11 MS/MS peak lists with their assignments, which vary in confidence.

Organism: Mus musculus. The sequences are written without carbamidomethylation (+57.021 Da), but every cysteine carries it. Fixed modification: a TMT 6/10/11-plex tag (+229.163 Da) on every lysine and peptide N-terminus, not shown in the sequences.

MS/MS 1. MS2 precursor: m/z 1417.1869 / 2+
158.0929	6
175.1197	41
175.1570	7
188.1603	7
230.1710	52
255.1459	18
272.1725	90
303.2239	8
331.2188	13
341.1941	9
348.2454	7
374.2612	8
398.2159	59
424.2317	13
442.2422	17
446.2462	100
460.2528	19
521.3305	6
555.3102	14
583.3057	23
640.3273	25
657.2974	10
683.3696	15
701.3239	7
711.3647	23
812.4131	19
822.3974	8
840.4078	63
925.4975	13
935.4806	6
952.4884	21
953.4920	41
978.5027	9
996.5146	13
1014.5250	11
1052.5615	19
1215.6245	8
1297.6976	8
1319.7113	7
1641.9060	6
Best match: TDHGAEIVYKS[+79.9663]PVVSGDTS[+79.9663]PR, probability 0.85; else TDHGAEIVYKS[+79.9663]PVVS[+79.9663]GDTSPR, probability 0.10
The peaks do not settle the modification site.
Mods: phosphorylation on S11 and phosphorylation on S19
Formula: C111[13C]8H193N29[15N]2O44P2
Monoisotopic mass: 2832.3502 Da
Species: Mus musculus
Observed mass: 2832.359 Da
Interpreted peaks (best match): 158.0929 y1-17, 175.1197 y1, 230.1710 tag ion, 255.1459 y2-17, 272.1725 y2, 303.2239 a1, 331.2188 b1, 341.1941 y3-98, 442.2422 y4-98, 446.2462 b2, 521.3305 int. YK, 555.3102 a3, 583.3057 b3, 640.3273 b4, 683.3696 a5, 701.3239 y7-98, 711.3647 b5, 812.4131 a6, 822.3974 b6-18, 840.4078 b6, 925.4975 a7, 935.4806 b7-18, 953.4920 b7, 996.5146 y10-98, 1052.5615 b8, 1215.6245 b9, 1641.9060 b11-98

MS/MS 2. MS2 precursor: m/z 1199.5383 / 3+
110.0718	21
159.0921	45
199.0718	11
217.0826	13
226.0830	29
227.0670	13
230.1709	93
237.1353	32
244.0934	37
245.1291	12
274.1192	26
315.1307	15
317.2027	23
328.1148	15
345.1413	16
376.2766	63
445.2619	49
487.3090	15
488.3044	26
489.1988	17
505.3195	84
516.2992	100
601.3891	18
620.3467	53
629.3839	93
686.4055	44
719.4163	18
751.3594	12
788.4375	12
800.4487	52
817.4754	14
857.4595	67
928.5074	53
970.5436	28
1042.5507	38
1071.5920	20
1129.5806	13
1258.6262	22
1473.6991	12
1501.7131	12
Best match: SQALGNQNSENEALLEGDDDTLS[+79.9663]S[+79.9663]VDEK, probability 0.65; else SQALGNQNSENEALLEGDDDT[+79.9663]LSS[+79.9663]VDEK, probability 0.25
The peaks do not settle the modification site.
Species: Mus musculus
Observed mass: 3595.593 Da
Interpreted peaks (best match): 199.0718 int. SE-18, 217.0826 int. SE, 226.0830 int. EN-18, 230.1709 tag ion, 244.0934 int. EN, 315.1307 int. NEA, 317.2027 b1, 376.2766 y1, 445.2619 b2, 487.3090 y2-18, 488.3044 a3, 505.3195 y2, 516.2992 b3, 601.3891 a4, 620.3467 y3, 629.3839 b4, 686.4055 b5, 719.4163 y4, 788.4375 y5-98, 800.4487 b6, 928.5074 b7, 1042.5507 b8, 1129.5806 b9, 1258.6262 b10, 1473.6991 a12, 1501.7131 b12

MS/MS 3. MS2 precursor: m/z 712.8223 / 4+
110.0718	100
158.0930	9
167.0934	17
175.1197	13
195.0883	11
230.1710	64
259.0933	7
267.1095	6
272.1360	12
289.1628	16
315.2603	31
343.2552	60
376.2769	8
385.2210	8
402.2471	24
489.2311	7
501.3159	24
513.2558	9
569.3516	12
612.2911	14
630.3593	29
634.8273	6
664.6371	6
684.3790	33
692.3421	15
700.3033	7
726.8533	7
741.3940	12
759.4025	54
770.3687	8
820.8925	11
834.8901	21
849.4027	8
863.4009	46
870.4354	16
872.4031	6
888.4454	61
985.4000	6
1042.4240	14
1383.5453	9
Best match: none found
Observed mass: 2847.260 Da

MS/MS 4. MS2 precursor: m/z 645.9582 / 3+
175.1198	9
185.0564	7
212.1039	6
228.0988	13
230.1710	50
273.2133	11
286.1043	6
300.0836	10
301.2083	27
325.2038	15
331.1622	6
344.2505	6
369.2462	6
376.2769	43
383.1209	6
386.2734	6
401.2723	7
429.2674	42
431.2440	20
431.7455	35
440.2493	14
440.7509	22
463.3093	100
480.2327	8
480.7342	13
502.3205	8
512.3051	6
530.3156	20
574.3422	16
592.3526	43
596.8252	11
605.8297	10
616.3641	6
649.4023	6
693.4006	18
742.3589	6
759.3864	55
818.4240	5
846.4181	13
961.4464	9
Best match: AQTNDSDS[+79.9663]DTESK, probability 0.95
Mods: phosphorylation on S8
Formula: C68[13C]8H125N18[15N]2O36P
Monoisotopic mass: 1934.8512 Da
Species: Mus musculus
Observed mass: 1934.853 Da
Interpreted peaks: 230.1710 tag ion, 273.2133 a1, 301.2083 b1, 376.2769 y1, 401.2723 a2, 429.2674 b2, 463.3093 y2, 502.3205 a3, 512.3051 b3-18, 530.3156 b3, 574.3422 y3-18, 592.3526 y3, 693.4006 y4, 742.3589 b5-17, 759.3864 b5, 818.4240 a6, 846.4181 b6, 961.4464 b7

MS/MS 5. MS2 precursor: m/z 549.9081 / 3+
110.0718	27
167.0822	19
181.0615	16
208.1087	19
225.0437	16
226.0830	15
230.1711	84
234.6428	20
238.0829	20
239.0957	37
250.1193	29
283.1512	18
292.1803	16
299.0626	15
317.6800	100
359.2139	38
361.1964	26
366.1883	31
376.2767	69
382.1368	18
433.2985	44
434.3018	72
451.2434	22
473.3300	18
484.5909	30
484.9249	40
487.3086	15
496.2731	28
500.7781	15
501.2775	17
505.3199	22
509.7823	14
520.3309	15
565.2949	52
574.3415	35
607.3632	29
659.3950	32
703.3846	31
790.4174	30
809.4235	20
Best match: EHS[+79.9663]PSES[+79.9663]EK, probability 0.95
Mods: phosphorylation on S3 and phosphorylation on S7
Formula: C57[13C]8H106N14[15N]2O29P2
Monoisotopic mass: 1646.6996 Da
Species: Mus musculus
Observed mass: 1646.702 Da
Interpreted peaks: 110.0718 imm H, 230.1711 tag ion, 283.1512 b3-98^2, 359.2139 b1, 376.2767 y1, 487.3086 y2-18, 496.2731 b2, 505.3199 y2, 565.2949 b3-98, 574.3415 y3-98, 703.3846 y4-98, 790.4174 y5-98

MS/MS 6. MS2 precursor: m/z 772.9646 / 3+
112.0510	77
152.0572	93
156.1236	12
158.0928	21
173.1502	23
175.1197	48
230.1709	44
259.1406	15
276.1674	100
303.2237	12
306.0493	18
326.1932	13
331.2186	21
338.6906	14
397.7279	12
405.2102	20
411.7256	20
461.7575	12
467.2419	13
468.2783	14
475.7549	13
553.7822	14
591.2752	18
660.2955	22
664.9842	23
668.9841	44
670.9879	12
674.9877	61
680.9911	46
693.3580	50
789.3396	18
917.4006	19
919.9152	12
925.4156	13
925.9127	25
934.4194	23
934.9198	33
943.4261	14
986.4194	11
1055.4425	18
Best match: THS[+79.9663]REQSS[+79.9663]QES[+79.9663]GEETR, probability 0.65; else THS[+79.9663]REQS[+79.9663]SQES[+79.9663]GEETR, probability 0.30
The peaks do not settle the modification site.
Species: Mus musculus
Observed mass: 2315.872 Da
Interpreted peaks (best match): 158.0928 y1-17, 175.1197 y1, 230.1709 tag ion, 259.1406 y2-17, 276.1674 y2, 303.2237 a1, 331.2186 b1, 405.2102 y3, 411.7256 b5-98^2, 468.2783 b2, 475.7549 b6-98^2, 591.2752 y5, 660.2955 y6-98, 789.3396 y7-98, 917.4006 y8-98

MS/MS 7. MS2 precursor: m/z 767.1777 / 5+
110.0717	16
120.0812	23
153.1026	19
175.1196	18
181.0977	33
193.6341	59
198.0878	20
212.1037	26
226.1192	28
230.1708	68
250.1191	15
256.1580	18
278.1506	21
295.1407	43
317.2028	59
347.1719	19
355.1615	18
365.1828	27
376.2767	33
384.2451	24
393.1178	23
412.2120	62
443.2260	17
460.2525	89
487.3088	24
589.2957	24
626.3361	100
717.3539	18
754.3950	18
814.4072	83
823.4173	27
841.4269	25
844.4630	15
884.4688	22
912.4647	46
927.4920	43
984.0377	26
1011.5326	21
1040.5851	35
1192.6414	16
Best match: unidentified
Observed mass: 3830.852 Da

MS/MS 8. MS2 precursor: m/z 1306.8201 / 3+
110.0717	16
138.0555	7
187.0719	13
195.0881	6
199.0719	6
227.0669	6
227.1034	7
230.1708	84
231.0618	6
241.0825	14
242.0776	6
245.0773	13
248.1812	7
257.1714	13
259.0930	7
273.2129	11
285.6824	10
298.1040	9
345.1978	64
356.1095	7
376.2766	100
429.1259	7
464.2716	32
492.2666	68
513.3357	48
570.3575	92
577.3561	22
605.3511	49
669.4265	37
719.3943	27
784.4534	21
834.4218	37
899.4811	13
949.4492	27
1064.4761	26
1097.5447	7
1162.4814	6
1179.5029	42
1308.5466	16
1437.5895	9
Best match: DFINDDDDEEEGEEDEGSDS[+79.9663]GDS[+79.9663]EDDVGHK, probability 0.45; else DFINDDDDEEEGEEDEGS[+79.9663]DSGDS[+79.9663]EDDVGHK, probability 0.40; else DFINDDDDEEEGEEDEGS[+79.9663]DS[+79.9663]GDSEDDVGHK, probability 0.10
The peaks do not settle the modification site.
Species: Mus musculus
Observed mass: 3917.438 Da
Interpreted peaks (best match): 110.0717 imm H, 187.0719 int. EG, 195.0881 int. GH, 227.0669 int. DE-18, 230.1708 tag ion, 231.0618 int. DD, 241.0825 int. EE-18, 245.0773 int. DE, 257.1714 y2^2, 259.0930 int. EE, 285.6824 y3^2, 345.1978 b1, 376.2766 y1, 464.2716 a2, 492.2666 b2, 513.3357 y2, 570.3575 y3, 577.3561 a3, 605.3511 b3, 669.4265 y4, 719.3943 b4, 784.4534 y5, 834.4218 b5, 899.4811 y6, 949.4492 b6, 1064.4761 b7, 1097.5447 y8-98, 1162.4814 b8-17, 1179.5029 b8, 1308.5466 b9, 1437.5895 b10

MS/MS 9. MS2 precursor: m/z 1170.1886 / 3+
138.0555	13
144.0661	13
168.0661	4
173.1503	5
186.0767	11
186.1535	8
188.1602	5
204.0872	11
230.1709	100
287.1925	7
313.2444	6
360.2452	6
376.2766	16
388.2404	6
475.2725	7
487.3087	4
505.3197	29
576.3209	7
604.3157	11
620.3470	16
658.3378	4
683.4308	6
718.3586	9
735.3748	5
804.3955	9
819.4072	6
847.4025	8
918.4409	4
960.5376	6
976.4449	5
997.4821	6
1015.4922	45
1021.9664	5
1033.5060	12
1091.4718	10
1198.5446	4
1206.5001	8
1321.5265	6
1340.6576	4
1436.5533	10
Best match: GTSENEEDDDDYNKPLDPNS[+79.9663]DDEK, probability 0.99
Mods: phosphorylation on S20
Formula: C133[13C]12H222N32[15N]3O63P
Monoisotopic mass: 3507.5295 Da
Species: Mus musculus
Observed mass: 3507.544 Da
Interpreted peaks: 230.1709 tag ion, 287.1925 b1, 360.2452 a2, 376.2766 y1, 388.2404 b2, 475.2725 b3, 487.3087 y2-18, 505.3197 y2, 576.3209 a4, 604.3157 b4, 620.3470 y3, 683.4308 int. KPLD, 718.3586 b5, 735.3748 y4, 804.3955 y5-98, 819.4072 a6, 847.4025 b6, 918.4409 y6-98, 976.4449 b7, 1015.4922 y7-98, 1091.4718 b8, 1198.5446 b17^2, 1206.5001 b9, 1321.5265 b10, 1340.6576 y10-98, 1436.5533 b11

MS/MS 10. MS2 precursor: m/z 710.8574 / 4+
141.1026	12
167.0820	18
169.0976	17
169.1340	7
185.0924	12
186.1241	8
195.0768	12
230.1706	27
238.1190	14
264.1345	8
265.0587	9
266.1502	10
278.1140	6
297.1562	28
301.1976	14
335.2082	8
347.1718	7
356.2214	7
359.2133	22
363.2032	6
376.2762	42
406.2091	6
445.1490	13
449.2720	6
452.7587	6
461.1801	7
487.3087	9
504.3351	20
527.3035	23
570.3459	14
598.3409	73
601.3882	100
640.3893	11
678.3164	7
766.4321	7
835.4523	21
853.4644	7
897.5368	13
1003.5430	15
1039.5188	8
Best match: EPAAPASPAPS[+79.9663]PVPS[+79.9663]PTPAQPQK, probability 0.30; else EPAAPASPAPSPVPS[+79.9663]PT[+79.9663]PAQPQK, probability 0.15; else EPAAPAS[+79.9663]PAPS[+79.9663]PVPSPTPAQPQK, probability 0.15; else EPAAPASPAPS[+79.9663]PVPSPT[+79.9663]PAQPQK, probability 0.15
The peaks do not settle the modification site.
Observed mass: 2839.400 Da
Interpreted peaks (best match): 141.1026 int. PA-28, 167.0820 int. SP-18, 169.0976 int. PA, 185.0924 int. SP, 230.1706 tag ion, 265.0587 int. PS[+79.9663], 266.1502 int. PAP, 297.1562 int. PAQ, 301.1976 y3^2, 359.2133 b1, 376.2762 y1, 449.2720 y6^2, 461.1801 int. PS[+79.9663]PV, 487.3087 y2-17, 504.3351 y2, 527.3035 b3, 570.3459 a4, 598.3409 b4, 601.3882 y3, 766.4321 b6, 835.4523 b7-18, 853.4644 b7, 897.5368 y6, 1003.5430 b9-18

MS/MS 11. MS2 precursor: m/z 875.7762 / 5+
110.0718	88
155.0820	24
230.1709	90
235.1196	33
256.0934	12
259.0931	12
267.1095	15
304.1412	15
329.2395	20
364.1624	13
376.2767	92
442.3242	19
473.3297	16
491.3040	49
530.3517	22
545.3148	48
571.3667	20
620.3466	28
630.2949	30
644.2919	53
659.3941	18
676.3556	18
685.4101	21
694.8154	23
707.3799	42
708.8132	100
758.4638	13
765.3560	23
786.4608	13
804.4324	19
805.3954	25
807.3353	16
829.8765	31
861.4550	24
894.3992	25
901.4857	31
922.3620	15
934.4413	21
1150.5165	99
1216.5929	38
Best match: TVDMEETDHEIEEPGAGQDEGES[+79.9663]PHEPEEGPSEDK selected as M+1, probability 0.95
Mods: phosphorylation on S23
Formula: C171[13C]8H272N43[15N]2O78PS
Monoisotopic mass: 4372.8368 Da
Observed mass: 4373.845 Da (M+1 peak)
Interpreted peaks: 110.0718 imm H, 155.0820 int. PG, 230.1709 tag ion, 235.1196 int. PH, 259.0931 int. EE, 267.1095 int. HE, 364.1624 int. PHE, 376.2767 y1, 491.3040 y2, 545.3148 b3, 620.3466 y3, 644.2919 b9^2, 676.3556 b4, 707.3799 y4, 708.8132 b10^2, 765.3560 b11^2, 804.4324 y5, 805.3954 b5, 829.8765 b12^2, 861.4550 y6, 894.3992 b13^2, 934.4413 b6, 1150.5165 b8, 1216.5929 y9